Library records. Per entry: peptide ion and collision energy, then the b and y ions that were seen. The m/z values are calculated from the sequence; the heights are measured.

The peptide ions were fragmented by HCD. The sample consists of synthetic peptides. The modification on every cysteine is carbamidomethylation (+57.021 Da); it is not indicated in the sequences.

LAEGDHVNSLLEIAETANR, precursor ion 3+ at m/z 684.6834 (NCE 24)
[175.119, 4] [y1] [185.128, 7] [b2]
[289.162, 7] [y2] [314.171, 4] [b3]
[331.167, 3] [y6 2+] [360.199, 16] [y3]
[387.709, 8] [y7 2+] [452.230, 3] [y8 2+]
[461.247, 29] [y4] [462.215, 4] [b9 2+]
[508.772, 3] [y9 2+] [518.757, 15] [b10 2+]
[575.299, 16] [b11 2+] [590.289, 62] [y5]
[639.820, 58] [b12 2+] [661.326, 100] [y6]
[696.362, 13] [b13 2+] [722.347, 2] [b7]
[731.880, 8] [b14 2+] [774.410, 37] [y7]
[796.402, 2] [b15 2+] [836.390, 2] [b8]
[846.926, 1] [b16 2+] [869.940, 1] [y16 2+]
[903.453, 29] [y8] [923.422, 9] [b9]
[934.461, 5] [y17 2+] [969.979, 2] [y18 2+]
[1016.537, 8] [y9] [1036.506, 27] [b10]
[1149.590, 14] [b11] [1278.632, 32] [b12]
[1391.717, 3] [b13]

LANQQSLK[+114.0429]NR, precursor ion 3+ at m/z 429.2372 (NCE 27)
[175.119, 15] [y1] [185.128, 38] [b2]
[266.154, 6] [y3 2+] [289.162, 54] [y2]
[299.171, 4] [b3] [322.696, 5] [y4 2+]
[366.212, 9] [y5 2+] [427.230, 12] [b4]
[494.270, 25] [y7 2+] [531.300, 100] [y3]
[551.292, 31] [y8 2+] [555.289, 10] [b5]
[586.810, 47] [y9 2+] [642.321, 11] [b6]
[644.384, 46] [y4] [731.416, 90] [y5]
[859.474, 69] [y6] [987.533, 13] [y7]

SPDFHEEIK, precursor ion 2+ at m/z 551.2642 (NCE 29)
[147.113, 36] [y1] [185.092, 23] [b2]
[260.197, 38] [y2] [300.119, 33] [b3]
[328.174, 5] [y5 2+] [389.239, 7] [y3]
[401.708, 13] [y6 2+] [421.669, 6] [b7 2+]
[447.187, 5] [b4] [459.222, 21] [y7 2+]
[507.748, 100] [y8 2+] [518.282, 17] [y4]
[584.246, 8] [b5] [655.341, 37] [y5]
[713.289, 10] [b6] [802.409, 36] [y6]
[842.332, 43] [b7] [917.436, 57] [y7]
[955.416, 17] [b8] [1014.489, 5] [y8]

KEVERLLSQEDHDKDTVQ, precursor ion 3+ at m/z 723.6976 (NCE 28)
[147.076, 100] [y1] [246.145, 14] [y2]
[421.704, 7] [y7 2+] [434.766, 3] [b7 2+]
[479.217, 7] [y8 2+] [590.314, 3] [y5]
[664.346, 14] [b11 2+] [705.341, 3] [y6]
[732.876, 7] [b12 2+] [790.389, 14] [b13 2+]
[842.400, 7] [y7] [854.437, 7] [b14 2+]
[868.525, 3] [b7] [911.950, 10] [b15 2+]
[956.474, 14] [y16 2+] [962.474, 10] [b16 2+]
[1012.008, 48] [b17 2+] [1020.995, 10] [y17 2+]

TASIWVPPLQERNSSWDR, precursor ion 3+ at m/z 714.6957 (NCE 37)
[173.092, 17] [b2] [175.119, 28] [y1]
[260.124, 13] [b3] [290.146, 1] [y2]
[373.208, 2] [b4] [460.720, 1] [y7 2+]
[559.287, 3] [b5] [589.271, 3] [y9 2+]
[645.813, 1] [y10 2+] [658.356, 2] [b6]
[694.339, 12] [y11 2+] [742.866, 100] [y12 2+]
[764.332, 3] [y6] [792.400, 29] [y13 2+]
[885.440, 34] [y14 2+] [941.982, 5] [y15 2+]
[985.498, 5] [y16 2+]

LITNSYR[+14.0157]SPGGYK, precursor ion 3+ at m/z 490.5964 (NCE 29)
[147.113, 4] [y1] [227.175, 5] [b2]
[310.176, 2] [y2] [367.198, 1] [y3]
[514.762, 3] [y9 2+] [521.272, 2] [y5]
[571.783, 8] [y10 2+] [608.304, 2] [y6]
[622.307, 100] [y11 2+] [678.849, 20] [y12 2+]
[1028.516, 1] [y9]

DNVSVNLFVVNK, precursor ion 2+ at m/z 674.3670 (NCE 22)
[147.113, 3] [y1] [230.077, 70] [b2]
[261.156, 17] [y2] [329.146, 35] [b3]
[360.224, 19] [y3] [416.178, 12] [b4]
[459.293, 13] [y4] [515.246, 3] [b5]
[559.832, 10] [y10 2+] [606.361, 17] [y5]
[629.289, 2] [b6] [719.445, 9] [y6]
[742.373, 6] [b7] [833.488, 46] [y7]
[889.441, 4] [b8] [932.556, 27] [y8]
[988.510, 5] [b9] [1019.588, 100] [y9]
[1087.578, 4] [b10] [1118.657, 16] [y10]

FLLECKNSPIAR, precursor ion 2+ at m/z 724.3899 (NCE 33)
[175.119, 36] [y1] [246.156, 11] [y2]
[261.160, 100] [b2] [374.244, 18] [b3]
[393.235, 3] [y7 2+] [456.293, 27] [y4]
[473.250, 31] [y8 2+] [503.286, 7] [b4]
[537.772, 17] [y9 2+] [543.325, 34] [y5]
[594.314, 77] [y10 2+] [650.856, 29] [y11 2+]
[657.368, 72] [y6] [663.317, 4] [b5]
[785.463, 40] [y7] [905.455, 7] [b7]
[945.493, 80] [y8] [1074.536, 82] [y9]
[1089.540, 9] [b9] [1187.620, 79] [y10]

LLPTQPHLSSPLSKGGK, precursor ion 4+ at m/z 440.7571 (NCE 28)
[147.113, 11] [y1] [197.127, 3] [y6 3+]
[204.134, 2] [y2] [227.175, 42] [b2]
[261.156, 12] [y3] [343.713, 24] [y7 2+]
[387.229, 3] [y8 2+] [389.251, 8] [y4]
[403.231, 4] [y12 3+] [476.283, 25] [y5]
[487.287, 8] [y10 2+] [511.951, 100] [y15 3+]
[555.817, 15] [y11 2+] [589.367, 7] [y6]
[604.343, 61] [y12 2+] [668.373, 8] [y13 2+]
[686.420, 29] [y7] [718.896, 29] [y14 2+]
[773.452, 17] [y8] [860.484, 33] [y9]
[973.568, 7] [y10]

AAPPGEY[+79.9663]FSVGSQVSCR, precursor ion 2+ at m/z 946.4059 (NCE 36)
[175.119, 10] [y1] [335.150, 3] [y2]
[422.182, 14] [y3] [521.250, 7] [y4]
[649.309, 3] [y5] [736.341, 8] [y6]
[793.362, 43] [y7] [826.842, 36] [y14 2+]
[875.369, 100] [y15 2+] [892.431, 17] [y8]
[979.463, 25] [y9] [1126.531, 18] [y10]
[1369.561, 9] [y11] [1555.625, 7] [y13]
[1652.677, 7] [y14]

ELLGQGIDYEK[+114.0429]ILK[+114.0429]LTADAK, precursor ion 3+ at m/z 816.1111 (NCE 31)
[147.113, 14] [y1] [218.150, 74] [y2]
[243.134, 96] [b2] [333.177, 24] [y3]
[356.218, 24] [b3] [404.214, 32] [y4]
[413.239, 9] [b4] [487.287, 24] [y8 2+]
[505.262, 60] [y5] [618.346, 82] [y6]
[664.898, 19] [y10 2+] [729.420, 10] [y11 2+]
[810.951, 17] [y12 2+] [860.484, 100] [y7]
[868.465, 47] [y13 2+] [925.007, 21] [y14 2+]
[953.518, 73] [y15 2+] [973.568, 93] [y8]
[1017.547, 11] [y16 2+] [1046.058, 90] [y17 2+]
[1086.652, 62] [y9] [1102.600, 51] [y18 2+]
[1118.536, 27] [b10] [1328.790, 26] [y10]
[1457.832, 12] [y11] [1473.758, 9] [b12]
[1735.922, 14] [y13]

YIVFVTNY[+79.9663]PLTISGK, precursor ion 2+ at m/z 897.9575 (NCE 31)
[147.113, 5] [y1] [204.134, 8] [y2]
[277.155, 100] [b2] [291.166, 33] [y3]
[376.223, 50] [b3] [404.250, 13] [y4]
[505.298, 17] [y5] [523.292, 18] [b4]
[536.757, 2] [y9 2+] [587.281, 14] [y10 2+]
[622.360, 2] [b5] [636.815, 2] [y11 2+]
[715.435, 69] [y7] [958.465, 21] [y8]
[1072.507, 27] [y9] [1080.480, 2] [b8]
[1173.555, 94] [y10] [1272.624, 31] [y11]
[1419.692, 26] [y12] [1518.760, 9] [y13]

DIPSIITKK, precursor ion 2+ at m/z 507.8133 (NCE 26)
[147.113, 2] [y1] [229.118, 11] [b2]
[376.255, 2] [y3] [393.758, 100] [y7 2+]
[450.300, 3] [y8 2+] [489.340, 2] [y4]
[602.424, 2] [y5] [689.456, 4] [y6]
[786.508, 41] [y7]

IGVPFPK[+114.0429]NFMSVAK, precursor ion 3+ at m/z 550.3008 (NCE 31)
[147.113, 5] [y1] [171.113, 20] [b2]
[218.150, 8] [y2] [270.181, 10] [b3]
[317.218, 2] [y3] [367.234, 1] [b4]
[404.250, 7] [y4] [514.302, 3] [b5]
[519.774, 2] [y8 2+] [535.291, 9] [y5]
[568.300, 87] [y9 2+] [641.834, 15] [y10 2+]
[682.359, 9] [y6] [690.361, 100] [y11 2+]
[739.895, 4] [y12 2+] [768.406, 2] [y13 2+]
[796.402, 10] [y7] [1038.540, 2] [y8]
[1135.593, 24] [y9] [1282.661, 2] [y10]
[1379.714, 1] [y11]